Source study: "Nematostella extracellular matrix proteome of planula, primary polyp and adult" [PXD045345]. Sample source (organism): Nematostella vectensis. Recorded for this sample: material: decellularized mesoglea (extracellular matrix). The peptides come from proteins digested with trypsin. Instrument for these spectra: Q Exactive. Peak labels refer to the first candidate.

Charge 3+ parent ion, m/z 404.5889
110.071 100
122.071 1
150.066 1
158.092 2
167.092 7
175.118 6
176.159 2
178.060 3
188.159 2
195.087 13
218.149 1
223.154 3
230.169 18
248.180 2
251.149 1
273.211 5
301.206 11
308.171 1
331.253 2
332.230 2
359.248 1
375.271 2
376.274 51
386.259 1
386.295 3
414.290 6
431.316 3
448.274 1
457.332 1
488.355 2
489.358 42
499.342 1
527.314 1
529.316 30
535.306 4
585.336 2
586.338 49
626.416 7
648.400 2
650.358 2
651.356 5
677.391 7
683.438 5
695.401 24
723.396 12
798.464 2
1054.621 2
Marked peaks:
| m/z | ion |
|---|---|
| 376.27 | y1 +K[+229.1629] |
| 489.36 | y2 +I |
| 626.42 | y3 +H |
| 683.44 | y4 +G |
| 798.46 | y5 +D |
| 301.21 | b1 +[+229.1629]-A |
| 414.29 | b2 +I |
| 529.32 | b3 +D |
| 586.34 | b4 +G |
| 723.40 | b5 +H |
| 359.25 | y1-NH3 |
| 273.21 | a1 |
| 386.30 | a2 |
| 695.40 | a5 |
| 167.09 | internal GH-CO |
| 195.09 | internal GH |
| 223.15 | internal HI-CO |
| 251.15 | internal HI |
| 308.17 | internal GHI |
| 110.07 | imm(H) |
| 230.17 | tag ion |
Proposed peptides: {"[+229.1629]-AIDGHIK[+229.1629]": 0.99}
Formula: C49[13C]8H96N12[15N]2O14; Monoisotopic mass: 1210.7440 Da; Precursor error: +0.8 ppm; Share of listed intensity explained: 87%; Bonds covered: 6 of 6; Order not fixed by the main ion series: none